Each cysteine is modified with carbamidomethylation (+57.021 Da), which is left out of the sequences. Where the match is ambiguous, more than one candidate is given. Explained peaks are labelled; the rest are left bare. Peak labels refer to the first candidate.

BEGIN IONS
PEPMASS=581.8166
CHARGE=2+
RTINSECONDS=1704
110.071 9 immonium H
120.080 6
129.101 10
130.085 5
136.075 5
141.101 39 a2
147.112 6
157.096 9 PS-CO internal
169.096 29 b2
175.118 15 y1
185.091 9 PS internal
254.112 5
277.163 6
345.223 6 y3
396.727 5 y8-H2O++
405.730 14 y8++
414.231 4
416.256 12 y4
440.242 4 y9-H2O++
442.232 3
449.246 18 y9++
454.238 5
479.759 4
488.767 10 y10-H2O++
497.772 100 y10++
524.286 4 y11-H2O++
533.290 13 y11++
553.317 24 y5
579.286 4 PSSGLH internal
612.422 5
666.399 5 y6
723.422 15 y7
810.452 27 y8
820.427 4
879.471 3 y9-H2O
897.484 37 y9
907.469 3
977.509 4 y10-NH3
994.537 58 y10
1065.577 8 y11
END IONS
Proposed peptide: PAPSSGLHAAVR
Probability: 99%
PTMs: none
Chemical formula: C50H83N17O15
Share of listed intensity explained: 87%
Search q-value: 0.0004
Protein: NHS-like protein 3 (NHSL3, Q9P206)
Organism: Homo sapiens
Measured neutral mass: 1161.619 Da
Residues the ladder does not order: A10-V11

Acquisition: The sample under study is from Homo sapiens. The sample: strain: A549; material: cell lysate immunoprecipitate; extract: anti-FLAG immunoprecipitation. Proteolytic enzyme: trypsin. Fragmentation was carried out by HCD, with Orbitrap Exploris 480 as the instrument.